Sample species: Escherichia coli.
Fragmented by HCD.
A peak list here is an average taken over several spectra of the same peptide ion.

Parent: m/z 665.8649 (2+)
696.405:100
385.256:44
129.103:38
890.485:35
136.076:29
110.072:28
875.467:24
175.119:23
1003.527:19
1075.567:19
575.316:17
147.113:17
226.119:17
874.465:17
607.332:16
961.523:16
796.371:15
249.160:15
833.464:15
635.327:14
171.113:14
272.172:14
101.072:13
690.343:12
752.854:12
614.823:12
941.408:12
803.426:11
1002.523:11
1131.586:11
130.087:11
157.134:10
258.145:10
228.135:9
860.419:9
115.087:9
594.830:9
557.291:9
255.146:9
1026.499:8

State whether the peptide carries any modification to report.
Negative.

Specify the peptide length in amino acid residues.
It has 13 residues.

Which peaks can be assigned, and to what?
110.072 is H immonium, 115.087 is a2, 175.119 is y1, 228.135 is internal LN, 255.146 is y2-NH3, 272.172 is y2, 385.256 is y3, 594.830 is y11++, 607.332 is a7, 635.327 is b7, 696.405 is y6, 833.464 is y7, 890.485 is y8, 961.523 is y9, 1075.567 is y10

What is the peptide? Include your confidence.
AALNAGHPVDLPR, probability 99%

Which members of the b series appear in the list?
b7.

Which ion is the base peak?
Peak at m/z 696.405, assigned y6: the last 6 residues (PVDLPR), charge 1+.

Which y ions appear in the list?
y1, y2, y3, y6, y7, y8, y9, y10 and y11.

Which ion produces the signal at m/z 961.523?
m/z 961.523: y9, the last 9 residues (AGHPVDLPR), charge 1+.